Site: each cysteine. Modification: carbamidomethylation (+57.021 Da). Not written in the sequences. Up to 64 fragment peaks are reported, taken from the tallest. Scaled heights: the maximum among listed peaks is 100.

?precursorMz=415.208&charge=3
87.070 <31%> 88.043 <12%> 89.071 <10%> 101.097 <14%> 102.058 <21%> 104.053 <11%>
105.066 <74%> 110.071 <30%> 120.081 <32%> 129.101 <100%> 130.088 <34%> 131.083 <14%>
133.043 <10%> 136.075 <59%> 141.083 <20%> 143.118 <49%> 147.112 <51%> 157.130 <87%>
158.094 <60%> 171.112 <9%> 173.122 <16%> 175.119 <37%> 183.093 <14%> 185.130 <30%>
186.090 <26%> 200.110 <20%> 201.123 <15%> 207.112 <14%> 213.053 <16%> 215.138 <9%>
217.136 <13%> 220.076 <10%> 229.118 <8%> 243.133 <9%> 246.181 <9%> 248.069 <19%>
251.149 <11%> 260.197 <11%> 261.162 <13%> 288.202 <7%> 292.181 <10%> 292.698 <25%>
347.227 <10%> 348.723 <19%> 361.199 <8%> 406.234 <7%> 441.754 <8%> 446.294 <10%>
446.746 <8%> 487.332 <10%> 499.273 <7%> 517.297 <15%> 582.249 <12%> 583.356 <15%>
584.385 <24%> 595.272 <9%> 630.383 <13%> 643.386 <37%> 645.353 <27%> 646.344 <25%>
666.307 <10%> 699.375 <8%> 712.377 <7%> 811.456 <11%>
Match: SCNADIHVTVK
Probability correct: 0.99
Elemental formula: C51H86N16O18S; Monoisotopic mass: 1242.6027 Da; Bonds covered: 9 of 10; Observed mass: 1242.602 Da
Labelled peaks: [(147.112, "y1"), (246.181, "y2"), (347.227, "y3"), (446.294, "y4"), (583.356, "y5"), (292.181, "y5^2"), (348.723, "y6^2"), (811.456, "y7"), (406.234, "y7^2"), (441.754, "y8^2"), (248.069, "b2"), (129.101, "y1-H2O"), (130.088, "y1-NH3"), (215.138, "y4-NH3^2"), (220.076, "a2"), (110.071, "H immonium"), (133.043, "C(cam) immonium")]

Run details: Taxonomy: Musa AAB Group. Experimental condition: material: fruit pulp; extract: phenol extraction, ammonium acetate precipitation, tryptic digest. Proteolytic enzyme: trypsin. The experiment used Q Exactive as its mass spectrometer.